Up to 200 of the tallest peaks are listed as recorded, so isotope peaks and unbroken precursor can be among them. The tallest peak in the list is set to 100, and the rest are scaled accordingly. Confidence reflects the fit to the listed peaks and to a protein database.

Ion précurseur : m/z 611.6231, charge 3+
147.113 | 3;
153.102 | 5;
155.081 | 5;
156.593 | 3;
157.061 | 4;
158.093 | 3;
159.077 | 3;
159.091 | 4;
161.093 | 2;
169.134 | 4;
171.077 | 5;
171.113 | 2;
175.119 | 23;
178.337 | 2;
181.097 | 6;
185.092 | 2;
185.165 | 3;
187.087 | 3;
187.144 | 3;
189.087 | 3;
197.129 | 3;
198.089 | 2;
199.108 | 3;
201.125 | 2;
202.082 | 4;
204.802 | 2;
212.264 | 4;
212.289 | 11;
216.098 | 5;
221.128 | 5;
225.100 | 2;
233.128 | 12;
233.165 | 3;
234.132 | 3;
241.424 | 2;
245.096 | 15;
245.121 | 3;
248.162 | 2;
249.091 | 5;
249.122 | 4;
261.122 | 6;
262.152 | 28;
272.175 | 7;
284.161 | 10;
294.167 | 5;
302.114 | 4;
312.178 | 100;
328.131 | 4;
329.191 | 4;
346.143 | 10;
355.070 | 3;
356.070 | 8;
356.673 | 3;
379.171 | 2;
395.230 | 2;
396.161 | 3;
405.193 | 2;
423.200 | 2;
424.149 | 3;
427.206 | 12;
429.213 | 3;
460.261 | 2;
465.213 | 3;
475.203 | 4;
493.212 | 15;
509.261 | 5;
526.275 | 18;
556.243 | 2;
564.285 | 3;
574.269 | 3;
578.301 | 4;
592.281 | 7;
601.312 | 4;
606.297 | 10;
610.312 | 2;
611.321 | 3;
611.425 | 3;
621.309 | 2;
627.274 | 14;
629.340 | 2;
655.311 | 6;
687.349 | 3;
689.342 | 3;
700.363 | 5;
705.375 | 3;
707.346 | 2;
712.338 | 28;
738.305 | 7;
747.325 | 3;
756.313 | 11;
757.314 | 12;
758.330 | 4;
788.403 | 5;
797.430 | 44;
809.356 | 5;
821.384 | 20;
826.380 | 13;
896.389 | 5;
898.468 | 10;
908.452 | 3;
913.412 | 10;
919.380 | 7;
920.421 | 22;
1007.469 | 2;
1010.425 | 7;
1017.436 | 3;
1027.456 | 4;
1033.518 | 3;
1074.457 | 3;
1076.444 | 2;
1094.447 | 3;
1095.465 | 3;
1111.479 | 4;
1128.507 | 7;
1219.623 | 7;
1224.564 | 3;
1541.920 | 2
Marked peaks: 175.12 = y1, 312.18 = y2, 156.59 = y2^2, 427.21 = y3, 526.28 = y4, 655.31 = y5, 712.34 = y6, 356.67 = y6^2, 826.38 = y7, 913.41 = y8, 1027.46 = y9, 1128.51 = y10, 197.13 = b2, 592.28 = b5, 158.09 = y1-NH3, 294.17 = y2-H2O, 809.36 = y7-NH3, 896.39 = y8-NH3, 1010.43 = y9-NH3, 1111.48 = y10-NH3, 556.24 = y10-NH3^2, 1224.56 = y11-NH3, 574.27 = b5-H2O, 687.35 = b6-H2O, 788.40 = b7-H2O, 169.13 = a2, 564.29 = a5, 328.13 = int. PM[+15.9949]T-H2O, 346.14 = int. PM[+15.9949]T, 396.16 = int. M[+15.9949]TF, 493.21 = int. PM[+15.9949]TF, 606.30 = int. PM[+15.9949]TFI, 707.35 = int. PM[+15.9949]TFIT
Suggested sequence: VPM[+15.9949]TFITNSNGEVDHR (prob. 99%)
Calculated mass: 1831.8523 Da
Bonds covered: 12 of 15
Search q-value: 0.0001
Protein: Zinc finger protein 281 (ZNF281, Q9Y2X9)
Protein's organism: Homo sapiens

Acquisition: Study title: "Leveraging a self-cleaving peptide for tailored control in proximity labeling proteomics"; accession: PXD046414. The specimen is from Homo sapiens. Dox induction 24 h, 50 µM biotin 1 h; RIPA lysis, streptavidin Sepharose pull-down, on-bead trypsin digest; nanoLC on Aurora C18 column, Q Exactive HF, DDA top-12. Protease: trypsin. Note that the instrument was Q Exactive HF. Where isotope peaks gave a fragment's charge, it was converted to its singly charged m/z.